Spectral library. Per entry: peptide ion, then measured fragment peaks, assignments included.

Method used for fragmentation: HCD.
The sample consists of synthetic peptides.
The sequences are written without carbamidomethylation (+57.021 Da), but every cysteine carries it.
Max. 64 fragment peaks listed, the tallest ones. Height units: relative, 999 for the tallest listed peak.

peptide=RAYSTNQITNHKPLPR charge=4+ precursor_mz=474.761
110.07 168 immonium H
117.10 41
120.08 92
129.10 335
130.09 47
136.08 159 immonium Y
141.10 58
147.11 87
169.10 61
173.13 43
175.12 89 y1
197.13 42
216.10 48 int. TN
228.14 76 b2
255.14 76 y2-17
258.14 64
266.16 87 int. HK
267.14 51
272.14 67
272.17 132 y2
299.17 44
353.15 77 int. TNH
363.22 84 a3
374.24 100 y6(2+)
391.21 241 b3
396.23 48
431.26 61 y7(2+)
436.72 91
450.25 64 a4
460.23 179 b4-18
464.22 49
466.24 59 int. ITNH
478.24 265 b4
481.25 75 int. TNHK
481.78 390 y8(2+)
482.31 999 y4
488.74 323
535.26 56
538.32 234 y9(2+)
543.29 41
551.30 87 a5
561.28 185 b5-18
562.77 49
579.29 203 b5
580.30 52
593.35 86 y10-18(2+)
593.84 190 y10-17(2+)
597.79 51
602.35 59 y10(2+)
610.40 220 y5
621.79 104
642.35 44
648.34 76
653.30 50
659.37 62 y11(2+)
693.33 145 b6
747.47 87 y6
793.40 46 a7
804.36 106 b7-17
808.37 56
821.39 89 b7
861.51 40 y7
962.55 74 y8
976.46 80
Conf.: 0.99

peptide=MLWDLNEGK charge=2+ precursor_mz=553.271
129.10 22 y1-18
132.08 11
141.10 18
143.12 12
147.11 13 y1
159.09 209 immonium W
169.13 11
170.06 25
172.12 209
186.12 11 y2-18
187.09 10
204.13 71 y2
217.14 999 a2
228.13 13 int. LN
244.09 24 int. NE
245.13 156 b2
272.18 22 int. LW-28
285.09 21
300.17 25 int. LW
302.11 46 int. WD
315.17 45 y3-18
333.18 58 y3
343.16 18 int. DLN
357.18 16 int. LNE
414.19 12
415.20 36 int. LWD
422.70 130 y7-17(2+)
430.19 29 y4-17
431.21 30 b3
447.22 112 y4
472.20 19 int. DLNE
487.75 14 y8(2+)
512.21 17
529.24 20 int. WDLN
543.28 13 y5-17
560.30 194 y5
630.29 10
641.26 14
657.32 10 y6-18
658.29 46
675.33 318 y6
843.40 23 y7-18
844.39 51 y7-17
861.41 683 y7
974.49 127 y8
Conf.: 0.99

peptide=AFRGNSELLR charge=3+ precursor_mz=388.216
115.09 41
120.08 295 immonium F
129.10 72
147.11 38
156.11 50
158.09 82 y1-17
175.12 586 y1
189.09 45 int. SE-28
191.12 143 a2
197.13 60
199.07 40 int. SE-18
199.18 85 int. LL-28
215.14 37
217.08 56 int. SE
227.17 43 int. LL
231.16 62
251.13 52
271.18 157 y2-17
272.14 31
276.66 38
285.64 67
287.15 84
288.20 627 y2
291.17 62
294.65 127
328.17 34 int. RGN
333.19 32
359.17 51
366.25 42
375.21 77 b3
384.26 55 y3-17
401.29 999 y3
415.21 41 b4-17
430.22 42
432.23 69 b4
449.26 49
463.76 43 y8-18(2+)
464.26 67 y8-17(2+)
472.77 145 y8(2+)
475.24 67
492.27 38
501.26 47
512.32 190 y4-18
517.25 39
518.28 102
528.78 85
529.26 52
530.33 193 y4
537.30 102 y9-18(2+)
537.79 152 y9-17(2+)
544.26 49
546.29 471
546.80 180
562.28 63
605.32 170 a6
615.30 140 b6-18
617.36 89 y5
633.31 210 b6
691.32 41
717.33 55
734.36 68 a7
745.33 62 b7-17
762.35 113 b7
788.42 45 y7
Conf.: 0.99